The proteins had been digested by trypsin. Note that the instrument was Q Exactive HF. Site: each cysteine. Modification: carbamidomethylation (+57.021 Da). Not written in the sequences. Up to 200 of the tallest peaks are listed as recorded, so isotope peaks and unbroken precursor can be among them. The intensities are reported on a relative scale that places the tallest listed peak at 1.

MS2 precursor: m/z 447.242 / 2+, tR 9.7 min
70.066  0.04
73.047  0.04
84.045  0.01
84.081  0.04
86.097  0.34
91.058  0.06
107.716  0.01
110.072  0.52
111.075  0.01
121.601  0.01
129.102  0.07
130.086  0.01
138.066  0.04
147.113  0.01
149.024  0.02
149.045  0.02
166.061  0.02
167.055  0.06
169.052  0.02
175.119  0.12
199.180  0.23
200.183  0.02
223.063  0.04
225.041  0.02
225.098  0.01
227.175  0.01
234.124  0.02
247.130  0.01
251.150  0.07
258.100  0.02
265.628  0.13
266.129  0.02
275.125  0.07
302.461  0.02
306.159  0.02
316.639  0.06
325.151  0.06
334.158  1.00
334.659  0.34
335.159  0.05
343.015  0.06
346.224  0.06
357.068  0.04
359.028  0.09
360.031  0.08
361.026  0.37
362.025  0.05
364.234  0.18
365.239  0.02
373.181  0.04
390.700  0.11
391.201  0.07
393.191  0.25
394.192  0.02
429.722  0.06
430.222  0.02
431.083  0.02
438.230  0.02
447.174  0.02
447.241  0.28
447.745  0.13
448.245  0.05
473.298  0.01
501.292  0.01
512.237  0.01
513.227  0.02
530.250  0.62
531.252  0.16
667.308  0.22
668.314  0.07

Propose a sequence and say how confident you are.
LLHHSMR
Match confidence: very high
Other contenders: n/a

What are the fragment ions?
y(5)^2 at 334.158, y(4) at 530.250, immonium H at 110.072, immonium L/I at 86.097, y(5)^2 13C at 334.659, prec^2 at 447.241, y(3) at 393.191, a(2) at 199.180, y(5) at 667.308, b(3) at 364.234, y(4) 13C at 531.252, y(4)^2 at 265.628, prec^2 13C at 447.745, y(1) at 175.119, y(6)^2 at 390.700, b(4)^2 at 251.150, internal-HH at 275.125, y(6)^2 13C at 391.201, y(5) 13C at 668.314, b(3)-H2O at 346.224, y(5)-H2O^2 at 325.151, prec^2 13C2 at 448.245, y(5)^2 13C2 at 335.159, y(3) 13C at 394.192, y(4)^2 13C at 266.129, y(2) at 306.159, y(4)-NH3 at 513.227, b(3) 13C at 365.239, a(2) 13C at 200.183, internal-HS at 225.098, a(4) at 473.298, y(4)-H2O at 512.237, b(4) at 501.292, b(2) at 227.175, internal-HH-CO at 247.130, immonium H 13C at 111.075

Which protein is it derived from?
Alpha-mannosidase (A0A7M7GHV9), residues 442 to 448; the same sequence is also encoded elsewhere (other genes: 1).

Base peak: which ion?
Peak m/z 334.158 -> y(5)^2: the last 5 residues (HHSMR), charge 2+.